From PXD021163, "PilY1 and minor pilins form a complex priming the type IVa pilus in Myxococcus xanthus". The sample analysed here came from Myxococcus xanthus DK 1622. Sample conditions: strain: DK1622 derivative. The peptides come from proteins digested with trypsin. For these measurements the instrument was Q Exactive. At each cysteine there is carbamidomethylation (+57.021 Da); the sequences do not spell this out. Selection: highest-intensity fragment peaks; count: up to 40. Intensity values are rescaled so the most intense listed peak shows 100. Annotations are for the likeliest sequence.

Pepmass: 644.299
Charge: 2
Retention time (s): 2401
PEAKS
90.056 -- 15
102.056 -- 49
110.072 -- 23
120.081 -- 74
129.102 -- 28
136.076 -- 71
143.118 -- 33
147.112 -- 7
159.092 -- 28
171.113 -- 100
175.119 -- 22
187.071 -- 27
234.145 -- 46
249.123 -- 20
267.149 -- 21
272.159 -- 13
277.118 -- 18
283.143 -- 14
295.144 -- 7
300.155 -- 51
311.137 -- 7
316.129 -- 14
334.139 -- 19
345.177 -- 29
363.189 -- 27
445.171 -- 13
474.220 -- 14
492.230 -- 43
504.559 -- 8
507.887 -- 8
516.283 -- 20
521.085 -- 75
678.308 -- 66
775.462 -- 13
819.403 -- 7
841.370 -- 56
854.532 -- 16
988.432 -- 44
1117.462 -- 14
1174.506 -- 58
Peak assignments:
y1 +K: 147.112
y2 +S: 234.145
y3 +E: 363.189
y4 +E: 492.230
y5 +W: 678.308
y6 +Y: 841.370
y7 +F: 988.432
y9 +GE: 1174.506
b2 +LG: 171.113
b3 +E: 300.155
y1-H2O: 129.102
y3-H2O: 345.177
y4-H2O: 474.220
a2: 143.118
a3: 272.159
GE internal: 187.071
EF-CO internal: 249.123
EF internal: 277.118
FY-CO internal: 283.143
FY internal: 311.137
WE internal: 316.129
GEF internal: 334.139
WEE internal: 445.171
immonium E: 102.056
immonium F: 120.081
immonium Y: 136.076
immonium W: 159.092
Top hit: LGEFYWEESK 0.99
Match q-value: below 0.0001 | Precursor neutral mass: 1286.583 Da